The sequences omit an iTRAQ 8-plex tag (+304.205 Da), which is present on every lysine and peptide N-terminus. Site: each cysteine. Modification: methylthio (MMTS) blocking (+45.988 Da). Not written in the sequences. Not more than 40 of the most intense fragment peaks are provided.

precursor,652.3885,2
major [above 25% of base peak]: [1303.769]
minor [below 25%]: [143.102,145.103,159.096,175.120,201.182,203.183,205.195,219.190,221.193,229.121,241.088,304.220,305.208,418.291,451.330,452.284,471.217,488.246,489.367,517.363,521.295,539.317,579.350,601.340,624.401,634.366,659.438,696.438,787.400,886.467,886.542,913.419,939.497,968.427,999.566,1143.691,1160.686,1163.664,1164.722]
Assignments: {"175.120": "y1", "418.291": "b1", "471.217": "y4-17", "488.246": "y4", "489.367": "a2", "517.363": "b2", "601.340": "y5", "787.400": "y6", "886.467": "y7", "1303.769": "p"}
Top candidate: LVWIPSER, probability 99%
Modifications: only the fixed ones | Molecular formula: C54[13C]7H98N15[15N]O15 | Mass error: +1.7 ppm | Explained intensity: 51% | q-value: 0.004 | Protein match: Myosin-10 (MYH10, P35580) | Protein positions: 35-42 | Organism: Homo sapiens | Measured neutral mass: 1302.762 Da | Order taken from the database: P5-E7

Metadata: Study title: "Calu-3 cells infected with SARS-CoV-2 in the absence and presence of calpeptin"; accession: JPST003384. The biological material was derived from Homo sapiens. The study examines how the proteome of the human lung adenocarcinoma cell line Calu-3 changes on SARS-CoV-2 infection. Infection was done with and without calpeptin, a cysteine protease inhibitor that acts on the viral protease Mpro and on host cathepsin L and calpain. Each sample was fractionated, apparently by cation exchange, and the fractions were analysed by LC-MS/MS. Recorded for this sample: strain: Calu-3; material: cells. For digestion, trypsin was used. Spectra were acquired on TripleTOF 5600.